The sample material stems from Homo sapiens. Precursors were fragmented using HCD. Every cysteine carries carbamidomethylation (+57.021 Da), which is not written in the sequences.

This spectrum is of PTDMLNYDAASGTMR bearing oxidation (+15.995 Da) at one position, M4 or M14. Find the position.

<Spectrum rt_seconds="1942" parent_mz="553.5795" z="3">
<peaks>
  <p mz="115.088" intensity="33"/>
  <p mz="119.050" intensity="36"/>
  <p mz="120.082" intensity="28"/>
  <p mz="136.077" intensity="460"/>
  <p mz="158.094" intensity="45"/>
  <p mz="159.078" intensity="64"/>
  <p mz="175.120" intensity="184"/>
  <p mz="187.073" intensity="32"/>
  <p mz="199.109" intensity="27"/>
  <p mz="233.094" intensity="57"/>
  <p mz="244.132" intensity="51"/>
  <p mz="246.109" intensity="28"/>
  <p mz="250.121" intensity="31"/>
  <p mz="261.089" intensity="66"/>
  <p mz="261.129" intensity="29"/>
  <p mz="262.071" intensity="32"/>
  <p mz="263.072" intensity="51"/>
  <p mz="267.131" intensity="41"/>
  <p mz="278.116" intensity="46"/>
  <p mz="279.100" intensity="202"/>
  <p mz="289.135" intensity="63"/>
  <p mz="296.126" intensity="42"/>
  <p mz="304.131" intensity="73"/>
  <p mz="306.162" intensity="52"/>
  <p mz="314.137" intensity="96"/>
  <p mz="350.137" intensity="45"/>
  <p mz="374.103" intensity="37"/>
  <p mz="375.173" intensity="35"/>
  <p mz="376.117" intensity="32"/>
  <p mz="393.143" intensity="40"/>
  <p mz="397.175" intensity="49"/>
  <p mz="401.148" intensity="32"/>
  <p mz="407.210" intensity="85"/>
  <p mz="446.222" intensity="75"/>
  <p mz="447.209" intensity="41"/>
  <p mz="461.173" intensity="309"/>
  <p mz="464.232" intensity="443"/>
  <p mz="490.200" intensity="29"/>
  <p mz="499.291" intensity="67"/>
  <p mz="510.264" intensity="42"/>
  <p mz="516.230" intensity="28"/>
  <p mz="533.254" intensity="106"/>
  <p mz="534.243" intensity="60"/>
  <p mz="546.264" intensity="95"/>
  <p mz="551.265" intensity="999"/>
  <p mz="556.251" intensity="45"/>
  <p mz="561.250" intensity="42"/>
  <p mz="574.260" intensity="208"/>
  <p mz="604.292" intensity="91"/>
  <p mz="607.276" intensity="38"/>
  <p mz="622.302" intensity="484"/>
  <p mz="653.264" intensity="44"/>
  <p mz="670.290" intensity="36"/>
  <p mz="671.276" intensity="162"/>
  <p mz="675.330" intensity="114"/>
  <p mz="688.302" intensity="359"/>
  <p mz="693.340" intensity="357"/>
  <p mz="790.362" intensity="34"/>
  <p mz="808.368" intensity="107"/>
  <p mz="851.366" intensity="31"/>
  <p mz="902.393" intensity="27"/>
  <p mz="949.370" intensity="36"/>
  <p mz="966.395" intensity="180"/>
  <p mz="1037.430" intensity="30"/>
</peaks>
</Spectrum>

The observation of y4 at 464.232, y5 at 551.265 and y6 at 622.302 is consistent with M4 and inconsistent with M14. Site = M4; peptide = PTDM[Oxidation]LNYDAASGTMR.

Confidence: high
Annotated peaks: 136.077: imm Y | 158.094: y1-NH3 | 159.078: internal AS | 175.120: y1 | 187.073: internal DA | 199.109: b2 | 246.109: internal SGT | 250.121: internal NY-CO | 261.129: internal M[Oxidation]L | 263.072: internal DM[Oxidation] | 267.131: y5-H2O++ | 278.116: internal NY | 279.100: internal YD | 289.135: y2-NH3 | 296.126: b3-H2O | 306.162: y2 | 314.137: b3 | 350.137: internal YDA | 375.173: internal M[Oxidation]LN | 393.143: internal NYD | 397.175: b4-CH4SO | 407.210: y3 | 446.222: y4-H2O | 447.209: y4-NH3 | 461.173: b4 | 464.232: y4 | 490.200: internal DM[Oxidation]LN | 533.254: y5-H2O | 534.243: y5-NH3 | 546.264: a5 | 551.265: y5 | 556.251: b5-H2O | 574.260: b5 | 604.292: y6-H2O | 622.302: y6 | 670.290: b6-H2O | 671.276: b6-NH3 | 675.330: y7-H2O | 688.302: b6 | 693.340: y7 | 790.362: y8-H2O | 808.368: y8 | 851.366: b7 | 902.393: b8-CH4SO | 949.370: b8-NH3 | 966.395: b8 | 1037.430: b9